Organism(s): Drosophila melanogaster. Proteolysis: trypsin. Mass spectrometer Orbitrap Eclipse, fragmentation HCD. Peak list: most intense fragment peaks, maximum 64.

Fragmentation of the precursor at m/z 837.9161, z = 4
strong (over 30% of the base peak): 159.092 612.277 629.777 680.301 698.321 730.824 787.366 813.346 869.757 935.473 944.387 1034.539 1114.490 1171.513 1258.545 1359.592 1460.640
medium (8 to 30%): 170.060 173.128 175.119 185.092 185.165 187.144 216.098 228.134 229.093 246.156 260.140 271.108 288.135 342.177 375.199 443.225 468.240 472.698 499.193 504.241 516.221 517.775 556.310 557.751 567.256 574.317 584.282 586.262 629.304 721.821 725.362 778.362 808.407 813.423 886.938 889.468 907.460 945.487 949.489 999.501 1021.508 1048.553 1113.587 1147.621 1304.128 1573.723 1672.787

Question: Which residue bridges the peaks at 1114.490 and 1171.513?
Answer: The observed gap, 57.023, agrees with the residue mass of glycine (G), 57.021.

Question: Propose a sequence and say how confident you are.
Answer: WTNNLLPSRQFGYVVLTTSGGIMDH(cam)EEAR - 90%

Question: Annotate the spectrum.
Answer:
- y1, 175.119
- y2, 246.156
- y3, 375.199
- y4, 504.241
- y5, 698.321
- y6, 813.346
- y7, 944.387
- y7^2+, 472.698
- y9, 1114.490
- y9^2+, 557.751
- y10, 1171.513
- y10^2+, 586.262
- y11, 1258.545
- y11^2+, 629.777
- y12, 1359.592
- y12^2+, 680.301
- y13, 1460.640
- y13^2+, 730.824
- y14, 1573.723
- y14^2+, 787.366
- y15, 1672.787
- y23^2+, 1304.128
- y23^3+, 869.757
- y24^3+, 907.460
- b2, 288.135
- b4, 516.221
- b5, 629.304
- y13-18^2+, 721.821
- y14-18^2+, 778.362
- b4-17, 499.193
- b5-17, 612.277
- b6-17, 725.362
- a2, 260.140
- int PS, 185.092
- int TN, 216.098
- int NL, 228.134
- int NN, 229.093
- int NNL, 342.177
- int TNNL, 443.225
- W immonium, 159.092

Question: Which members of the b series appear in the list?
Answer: b2, b4 and b5.

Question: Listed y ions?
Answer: y1, y2, y3, y4, y5, y6, y7, y9, y10, y11, y12, y13, y14, y15, y23 and y24.

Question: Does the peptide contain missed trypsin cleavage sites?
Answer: Missed cleavages: 1; C-terminal to R9.